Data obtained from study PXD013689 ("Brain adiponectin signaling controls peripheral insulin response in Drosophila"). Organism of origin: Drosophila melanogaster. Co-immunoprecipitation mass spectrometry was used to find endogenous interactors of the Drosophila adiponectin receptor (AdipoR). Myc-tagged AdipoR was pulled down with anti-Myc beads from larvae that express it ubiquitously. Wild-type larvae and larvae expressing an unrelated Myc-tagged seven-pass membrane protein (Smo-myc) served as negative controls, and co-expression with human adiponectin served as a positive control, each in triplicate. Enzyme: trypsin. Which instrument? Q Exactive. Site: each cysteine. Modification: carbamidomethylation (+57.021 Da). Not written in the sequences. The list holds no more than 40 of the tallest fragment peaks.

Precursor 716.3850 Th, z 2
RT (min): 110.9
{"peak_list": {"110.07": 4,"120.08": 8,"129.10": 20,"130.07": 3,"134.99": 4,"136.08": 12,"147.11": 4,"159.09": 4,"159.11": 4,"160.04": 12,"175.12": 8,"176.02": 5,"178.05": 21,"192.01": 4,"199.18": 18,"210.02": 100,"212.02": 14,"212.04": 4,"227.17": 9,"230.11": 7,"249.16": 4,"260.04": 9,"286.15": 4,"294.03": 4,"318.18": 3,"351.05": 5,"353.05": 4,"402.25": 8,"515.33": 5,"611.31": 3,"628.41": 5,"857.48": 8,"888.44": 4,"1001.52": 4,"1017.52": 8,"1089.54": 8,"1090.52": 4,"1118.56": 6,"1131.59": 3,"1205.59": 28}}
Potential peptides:
  ILSTCNDLINLR (99%)
Elemental formula: C60H106N18O20S
Monoisotopic mass: 1430.7551 Da
Share of listed intensity explained: 27%
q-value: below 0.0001
Observed mass: 1430.755 Da
Peak labels:
175.12 y1
199.18 a2
227.17 b2
402.25 y3
515.33 y4
628.41 y5
857.48 y7
1017.52 y8
1118.56 y9
1205.59 y10